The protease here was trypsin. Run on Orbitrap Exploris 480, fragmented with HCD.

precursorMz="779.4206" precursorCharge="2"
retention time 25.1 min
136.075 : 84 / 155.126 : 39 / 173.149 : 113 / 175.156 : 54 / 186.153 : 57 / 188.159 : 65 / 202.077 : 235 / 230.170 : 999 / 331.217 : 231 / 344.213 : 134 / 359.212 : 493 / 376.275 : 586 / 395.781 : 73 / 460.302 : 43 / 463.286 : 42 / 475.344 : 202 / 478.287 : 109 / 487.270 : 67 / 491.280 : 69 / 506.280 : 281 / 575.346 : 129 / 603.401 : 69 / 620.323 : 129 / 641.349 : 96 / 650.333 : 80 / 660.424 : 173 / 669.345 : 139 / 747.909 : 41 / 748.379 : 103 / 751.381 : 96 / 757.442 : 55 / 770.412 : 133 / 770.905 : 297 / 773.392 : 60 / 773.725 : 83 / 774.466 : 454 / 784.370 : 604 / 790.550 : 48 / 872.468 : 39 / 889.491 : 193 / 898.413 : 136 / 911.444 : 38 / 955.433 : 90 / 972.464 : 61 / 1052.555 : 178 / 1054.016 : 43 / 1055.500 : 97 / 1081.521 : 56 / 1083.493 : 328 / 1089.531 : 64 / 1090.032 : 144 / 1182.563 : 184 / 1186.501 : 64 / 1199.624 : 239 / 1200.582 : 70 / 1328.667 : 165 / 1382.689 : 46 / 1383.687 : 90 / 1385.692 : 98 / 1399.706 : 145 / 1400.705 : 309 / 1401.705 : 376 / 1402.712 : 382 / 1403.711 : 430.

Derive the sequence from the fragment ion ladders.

The precursor's neutral mass is 1556.827 Da, given m/z 779.4206 and charge 2+.

y ions in order from the C-terminus, measured from water plus a proton (19.018):
y1 376.275: +357.257 = K(+229.16)
y2 475.344: +99.069 = V
y3 603.401: +128.057 = Q
y4 660.424: +57.023 = G
y5 774.466: +114.042 = N
y6 889.491: +115.025 = D
y7 1052.555: +163.064 = Y
y8 1199.624: +147.069 = F
From the final y ion to the whole peptide (MH+): 358.21 = E with the terminal +229.16

The b series goes from the N-terminus, and its starting value is a proton (1.007):
b1 359.212: +358.205 = E with the terminal +229.16
b2 506.280: +147.068 = F
b3 669.345: +163.065 = Y
b4 784.370: +115.025 = D
b5 898.413: +114.043 = N
b6 955.433: +57.020 = G
b7 1083.493: +128.060 = Q
b8 1182.563: +99.070 = V
MH+ minus water minus the last b ion: 357.26 = K(+229.16)

The matching peptide is [TMT6plex]-EFYDNGQVK[TMT6plex]; 1556.824 Da is its calculated mass.

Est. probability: 0.99
Peak assignments: 230.170 = whole tag; 784.370 = b4; 376.275 = y1; 359.212 = b1; 774.466 = y5; 1083.493 = b7; 770.905 = prec-NH3(2+); 506.280 = b2; 1199.624 = y8; 331.217 = a1; 475.344 = y2; 889.491 = y6; 1182.563 = b8; 1052.555 = y7; 660.424 = y4; 669.345 = b3; 898.413 = b5; 770.412 = prec-H2O(2+); 478.287 = a2; 1055.500 = a7; 641.349 = a3; 955.433 = b6; 136.075 = Imm-Y; 603.401 = y3; 757.442 = y5-NH3; 872.468 = y6-NH3
Probably co-isolated: [TMT6plex]-NFEQYC[Carbamidomethyl]DTEEGK[TMT6plex]K[TMT6plex], 3+, precursor 779.07. Ions: 491.280 = b2; 620.323 = b3; 748.379 = b4; 790.550 = y3; 911.444 = b5; 1186.501 = b7